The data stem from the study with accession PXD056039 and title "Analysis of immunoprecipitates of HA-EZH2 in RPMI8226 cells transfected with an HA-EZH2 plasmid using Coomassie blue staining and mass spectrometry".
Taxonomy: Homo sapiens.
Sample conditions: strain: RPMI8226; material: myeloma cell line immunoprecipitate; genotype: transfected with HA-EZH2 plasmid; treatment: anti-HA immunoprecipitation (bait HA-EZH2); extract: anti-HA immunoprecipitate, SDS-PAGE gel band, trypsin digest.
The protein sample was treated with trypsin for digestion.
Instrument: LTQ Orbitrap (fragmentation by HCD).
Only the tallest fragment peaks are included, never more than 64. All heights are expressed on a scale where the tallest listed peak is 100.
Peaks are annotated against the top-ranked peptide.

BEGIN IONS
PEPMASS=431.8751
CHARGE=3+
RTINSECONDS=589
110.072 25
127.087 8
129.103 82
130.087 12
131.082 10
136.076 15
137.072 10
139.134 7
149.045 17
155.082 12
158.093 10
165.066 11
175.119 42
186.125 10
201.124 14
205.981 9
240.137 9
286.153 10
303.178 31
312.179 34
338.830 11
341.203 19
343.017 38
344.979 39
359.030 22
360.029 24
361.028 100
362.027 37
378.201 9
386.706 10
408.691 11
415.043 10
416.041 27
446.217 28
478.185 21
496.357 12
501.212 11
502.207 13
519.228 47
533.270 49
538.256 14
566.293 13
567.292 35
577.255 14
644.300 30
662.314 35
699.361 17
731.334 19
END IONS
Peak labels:
  175.119 y1 +R
  303.178 y2 +Q
  533.270 y4 +TE
  662.314 y5 +E
  519.228 b4
  158.093 y1-NH3
  286.153 y2-NH3
  644.300 y5-H2O
  501.212 b4-H2O
Ranked matches: {"KM[Oxidation]NELETEQR": "high"}
Chemical formula: C51H88N16O21S | Precursor mass error: +0.3 ppm | Backbone bonds with an ion: 5 of 9 | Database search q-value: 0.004 | Organism: Homo sapiens | Neutral mass: 1292.603 Da | Order taken from the database: K1-E4, T7-E8